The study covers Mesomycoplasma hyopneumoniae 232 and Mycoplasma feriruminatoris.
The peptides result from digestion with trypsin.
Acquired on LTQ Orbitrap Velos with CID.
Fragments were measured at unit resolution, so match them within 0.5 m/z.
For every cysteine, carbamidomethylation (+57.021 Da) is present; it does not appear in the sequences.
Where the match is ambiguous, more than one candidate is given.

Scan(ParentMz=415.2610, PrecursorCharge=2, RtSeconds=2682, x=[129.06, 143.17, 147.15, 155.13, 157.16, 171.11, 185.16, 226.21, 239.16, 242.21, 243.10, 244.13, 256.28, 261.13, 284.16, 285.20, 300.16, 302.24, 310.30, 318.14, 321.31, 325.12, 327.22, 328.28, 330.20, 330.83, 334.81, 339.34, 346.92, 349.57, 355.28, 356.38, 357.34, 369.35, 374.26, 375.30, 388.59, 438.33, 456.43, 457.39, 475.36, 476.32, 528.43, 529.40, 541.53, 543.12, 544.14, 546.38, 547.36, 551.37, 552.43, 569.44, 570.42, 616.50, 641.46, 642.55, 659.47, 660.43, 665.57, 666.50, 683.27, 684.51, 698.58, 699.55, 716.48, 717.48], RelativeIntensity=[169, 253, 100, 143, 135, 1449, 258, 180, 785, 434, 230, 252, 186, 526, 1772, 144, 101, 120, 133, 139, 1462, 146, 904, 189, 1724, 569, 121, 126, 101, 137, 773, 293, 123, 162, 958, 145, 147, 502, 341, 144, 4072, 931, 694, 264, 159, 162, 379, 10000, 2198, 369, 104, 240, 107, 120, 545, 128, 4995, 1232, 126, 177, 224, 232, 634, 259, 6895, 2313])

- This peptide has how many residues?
  The peptide is 8 residues long.

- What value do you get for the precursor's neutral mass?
  By the relation M = (m/z − 1.00728) × 2, M is 828.507 Da.

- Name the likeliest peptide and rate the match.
  1. IGIATINK | 99%

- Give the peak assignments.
  261.13 y2; 374.26 y3; 475.36 y4; 546.38 y5; 659.47 y6; 330.20 y6 2+; 716.48 y7; 171.11 b2; 284.16 b3; 355.28 b4; 456.43 b5; 569.44 b6; 244.13 y2-NH3; 528.43 y5-H2O; 641.46 y6-H2O; 321.31 y6-H2O 2+; 698.58 y7-H2O; 438.33 b5-H2O; 551.37 b6-H2O; 143.17 a2; 327.22 a4; 375.30 y3 M+1; 476.32 y4 M+1; 547.36 y5 M+1; 552.43 b6-H2O M+1; 570.42 b6 M+1; 642.55 y6-H2O M+1; 660.43 y6 M+1; 699.55 y7-H2O M+1; 717.48 y7 M+1

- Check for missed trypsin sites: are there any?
  Zero missed sites.